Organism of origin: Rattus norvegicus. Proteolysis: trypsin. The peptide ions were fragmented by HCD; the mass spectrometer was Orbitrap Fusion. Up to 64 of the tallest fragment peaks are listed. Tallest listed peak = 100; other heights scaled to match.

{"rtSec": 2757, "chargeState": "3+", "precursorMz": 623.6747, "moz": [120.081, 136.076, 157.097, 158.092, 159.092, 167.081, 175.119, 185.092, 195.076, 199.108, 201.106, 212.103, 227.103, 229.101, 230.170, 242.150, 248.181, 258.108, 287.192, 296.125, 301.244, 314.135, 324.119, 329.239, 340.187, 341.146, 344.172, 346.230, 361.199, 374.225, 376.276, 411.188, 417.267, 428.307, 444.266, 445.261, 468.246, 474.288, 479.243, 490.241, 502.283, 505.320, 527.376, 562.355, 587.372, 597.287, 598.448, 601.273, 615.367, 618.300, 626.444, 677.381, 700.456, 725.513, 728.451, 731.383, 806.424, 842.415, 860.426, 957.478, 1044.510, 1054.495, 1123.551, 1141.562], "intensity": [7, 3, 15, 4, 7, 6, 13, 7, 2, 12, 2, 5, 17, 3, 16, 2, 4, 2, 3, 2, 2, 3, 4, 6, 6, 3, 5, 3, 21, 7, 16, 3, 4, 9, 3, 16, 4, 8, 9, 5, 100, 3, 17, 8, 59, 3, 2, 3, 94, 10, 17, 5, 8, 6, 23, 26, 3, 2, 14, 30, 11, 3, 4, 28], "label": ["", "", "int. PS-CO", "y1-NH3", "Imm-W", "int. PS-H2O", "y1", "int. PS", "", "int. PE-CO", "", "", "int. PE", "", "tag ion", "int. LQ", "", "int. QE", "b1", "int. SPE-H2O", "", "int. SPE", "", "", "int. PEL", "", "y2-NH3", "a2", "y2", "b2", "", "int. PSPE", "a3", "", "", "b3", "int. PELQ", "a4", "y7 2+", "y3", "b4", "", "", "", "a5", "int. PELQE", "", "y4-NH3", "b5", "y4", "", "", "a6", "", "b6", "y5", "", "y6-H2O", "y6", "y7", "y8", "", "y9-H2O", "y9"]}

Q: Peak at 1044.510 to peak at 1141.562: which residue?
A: Spacing 97.052 -> proline (P), residue mass 97.053.

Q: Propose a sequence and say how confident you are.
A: [+229.1629]-GSAGLLPSPELQEWR (confidence 0.99)